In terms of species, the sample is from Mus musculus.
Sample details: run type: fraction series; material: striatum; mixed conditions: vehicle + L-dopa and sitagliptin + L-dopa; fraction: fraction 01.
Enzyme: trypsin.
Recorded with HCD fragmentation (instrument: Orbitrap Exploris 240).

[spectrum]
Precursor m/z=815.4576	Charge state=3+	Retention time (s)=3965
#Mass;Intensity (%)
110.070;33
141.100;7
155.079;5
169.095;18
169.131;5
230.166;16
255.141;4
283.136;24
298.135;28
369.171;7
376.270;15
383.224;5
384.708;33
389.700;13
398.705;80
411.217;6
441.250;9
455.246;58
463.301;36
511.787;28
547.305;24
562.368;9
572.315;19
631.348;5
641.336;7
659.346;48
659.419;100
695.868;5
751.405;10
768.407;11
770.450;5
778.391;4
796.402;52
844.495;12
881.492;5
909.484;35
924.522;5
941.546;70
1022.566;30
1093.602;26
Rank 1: [TMT6plex]-NVESHLLAPAEIPGQPVSK[TMT6plex], 99%
PTMs: a TMT 6/10/11-plex tag on the N-terminus and a TMT 6/10/11-plex tag on K19
Elemental formula: C104[13C]8H184N26[15N]2O32
Calculated mass: 2443.3841 Da
Cleavages seen: 14 of 18
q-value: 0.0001
Protein match: Eukaryotic translation initiation factor 4E transporter (Eif4enif1, Q9EST3)
Position in protein: 505-523
Protein's organism: Mus musculus
Order taken from the database: N1-E3, P9-A10, G14-Q15
Ion assignments: 376.270 = y1; 463.301 = y2; 562.368 = y3; 659.419 = y4; 844.495 = y6; 941.546 = y7; 572.315 = b3; 659.346 = b4; 796.402 = b5; 398.705 = b5²⁺; 909.484 = b6; 455.246 = b6²⁺; 1022.566 = b7; 511.787 = b7²⁺; 1093.602 = b8; 547.305 = b8²⁺; 631.348 = b10²⁺; 695.868 = b11²⁺; 770.450 = y5-NH3; 924.522 = y7-NH3; 641.336 = b4-H2O; 778.391 = b5-H2O; 389.700 = b5-H2O²⁺; 768.407 = a5; 881.492 = a6; 141.100 = int AP-CO; 155.079 = int PG; 169.095 = int AP; 283.136 = int PGQ; 298.135 = int PAE; 369.171 = int APAE; 411.217 = int PAEI; 110.070 = imm H; 230.166 = intact tag